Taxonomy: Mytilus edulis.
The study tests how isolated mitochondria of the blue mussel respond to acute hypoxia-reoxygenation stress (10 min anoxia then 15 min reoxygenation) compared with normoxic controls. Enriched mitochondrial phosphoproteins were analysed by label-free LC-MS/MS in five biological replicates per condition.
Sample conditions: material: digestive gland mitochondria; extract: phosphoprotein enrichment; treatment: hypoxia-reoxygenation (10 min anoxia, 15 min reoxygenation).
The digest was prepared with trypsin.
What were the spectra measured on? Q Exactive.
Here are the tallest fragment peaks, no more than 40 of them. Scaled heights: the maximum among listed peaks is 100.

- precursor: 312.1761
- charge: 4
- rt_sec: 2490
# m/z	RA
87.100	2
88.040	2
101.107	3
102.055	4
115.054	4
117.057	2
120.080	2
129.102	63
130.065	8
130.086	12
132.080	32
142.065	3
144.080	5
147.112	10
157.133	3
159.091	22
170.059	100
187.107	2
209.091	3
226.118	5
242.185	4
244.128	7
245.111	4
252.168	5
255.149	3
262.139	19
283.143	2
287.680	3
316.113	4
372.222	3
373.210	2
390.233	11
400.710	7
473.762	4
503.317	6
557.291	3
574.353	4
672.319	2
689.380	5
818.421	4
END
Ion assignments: 88.040 -> D immonium | 101.107 -> K immonium | 102.055 -> E immonium | 129.102 -> y1-H2O | 130.086 -> y1-NH3 | 147.112 -> y1 | 159.091 -> W immonium | 187.107 -> y3-NH3^2 | 244.128 -> y2-H2O | 245.111 -> y2-NH3 | 262.139 -> y2 | 287.680 -> y5^2 | 316.113 -> int EDA | 372.222 -> y3-H2O | 373.210 -> y3-NH3 | 390.233 -> y3 | 400.710 -> y7-H2O^2 | 473.762 -> y8^2 | 503.317 -> y4 | 574.353 -> y5 | 689.380 -> y6 | 818.421 -> y7
Possible peptides: {"WLKEDALKDK": 0.99}
Modifications: none; Monoisotopic mass: 1244.6765 Da; Bonds covered: 8 of 9; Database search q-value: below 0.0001; From protein: HSP90B (MEDL_30224, A0A8S3SEB5); Location: 284-293; Observed mass: 1244.675 Da